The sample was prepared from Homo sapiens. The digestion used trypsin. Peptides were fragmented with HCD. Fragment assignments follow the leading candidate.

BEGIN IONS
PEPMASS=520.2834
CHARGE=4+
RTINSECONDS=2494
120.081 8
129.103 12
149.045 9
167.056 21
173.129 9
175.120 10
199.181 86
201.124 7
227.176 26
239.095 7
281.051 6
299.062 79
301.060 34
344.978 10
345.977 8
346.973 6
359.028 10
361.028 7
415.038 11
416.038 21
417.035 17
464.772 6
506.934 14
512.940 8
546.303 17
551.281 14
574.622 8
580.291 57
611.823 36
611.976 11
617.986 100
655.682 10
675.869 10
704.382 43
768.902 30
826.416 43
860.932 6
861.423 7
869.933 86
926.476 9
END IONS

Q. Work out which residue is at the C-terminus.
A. It is arginine (R).

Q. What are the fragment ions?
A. [(175.120, "y1"), (464.772, "y8++"), (546.303, "y9++"), (611.823, "y10++"), (675.869, "y11++"), (704.382, "y12++"), (768.902, "y13++"), (512.940, "y13+++"), (826.416, "y14++"), (551.281, "y14+++"), (869.933, "y15++"), (580.291, "y15+++"), (926.476, "y16++"), (617.986, "y16+++"), (655.682, "y17+++"), (227.176, "b2"), (860.932, "y15-H2O++"), (861.423, "y15-NH3++"), (199.181, "a2"), (173.129, "int. LS-CO"), (201.124, "int. LS")]

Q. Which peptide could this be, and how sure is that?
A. IILSDEGKMYGRNELIAR (prob. 99%)

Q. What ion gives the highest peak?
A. You are looking at y16+++ at m/z 617.986, which corresponds to the last 16 residues (LSDEGKMYGRNELIAR), charge 3+.

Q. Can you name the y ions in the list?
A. y1, y8, y9, y10, y11, y12, y13, y14, y15, y16 and y17.